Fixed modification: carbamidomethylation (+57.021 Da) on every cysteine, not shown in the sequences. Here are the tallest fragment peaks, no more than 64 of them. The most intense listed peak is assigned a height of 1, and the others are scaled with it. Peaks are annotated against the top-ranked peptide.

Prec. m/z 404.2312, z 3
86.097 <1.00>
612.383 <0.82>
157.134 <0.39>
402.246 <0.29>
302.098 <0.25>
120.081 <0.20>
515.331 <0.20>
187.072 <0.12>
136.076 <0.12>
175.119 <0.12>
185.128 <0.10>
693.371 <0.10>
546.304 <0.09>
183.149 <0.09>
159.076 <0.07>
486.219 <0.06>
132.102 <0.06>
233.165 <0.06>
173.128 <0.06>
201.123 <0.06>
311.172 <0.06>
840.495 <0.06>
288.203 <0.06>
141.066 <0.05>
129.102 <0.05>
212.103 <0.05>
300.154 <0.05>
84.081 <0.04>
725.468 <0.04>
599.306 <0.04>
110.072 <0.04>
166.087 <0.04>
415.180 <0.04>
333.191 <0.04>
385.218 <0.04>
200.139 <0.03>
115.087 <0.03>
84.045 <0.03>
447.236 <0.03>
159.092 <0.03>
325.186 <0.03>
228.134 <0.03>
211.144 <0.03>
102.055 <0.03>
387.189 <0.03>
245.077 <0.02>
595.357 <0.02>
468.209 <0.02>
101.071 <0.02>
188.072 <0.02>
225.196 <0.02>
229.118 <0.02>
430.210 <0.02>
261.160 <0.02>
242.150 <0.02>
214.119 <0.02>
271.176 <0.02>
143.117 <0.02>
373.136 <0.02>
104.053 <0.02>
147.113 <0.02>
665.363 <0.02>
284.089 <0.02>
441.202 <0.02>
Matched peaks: 175.119 = y1 +R; 288.203 = y2 +I; 402.246 = y3 +N; 515.331 = y4 +I; 612.383 = y5 +P; 725.468 = y6 +L; 840.495 = y7 +D; 185.128 = b2 +AI; 242.150 = b3 +G; 486.219 = b5 +ED; 599.306 = b6 +L; 271.176 = y2-17; 385.218 = y3-17; 595.357 = y5-17; 468.209 = b5-18; 157.134 = a2; 159.076 = GE-28 internal; 183.149 = LP-28 internal; 187.072 = GE internal; 200.139 = IN-28 internal; 201.123 = DL-28 internal; 211.144 = LP internal; 228.134 = IN internal; 229.118 = DL internal; 245.077 = ED internal; 284.089 = GED-18 internal; 300.154 = IGE internal; 302.098 = GED internal; 325.186 = PIN internal; 415.180 = IGED internal; 84.045 = Imm-E-18; 86.097 = Imm-L/I; 102.055 = Imm-E
Match: AIGEDLPINIR
How sure: 99%
PTMs: none | Molecular formula: C53H91N15O17 | Precursor mass error: +0.0 ppm | Share of listed intensity explained: 75% | Bond coverage: 9 of 10

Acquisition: The sample derives from Nematostella vectensis. enzyme=trypsin. Instrument | Q Exactive. Processing: isotope clusters collapsed and converted to charge 1; other peaks left as measured.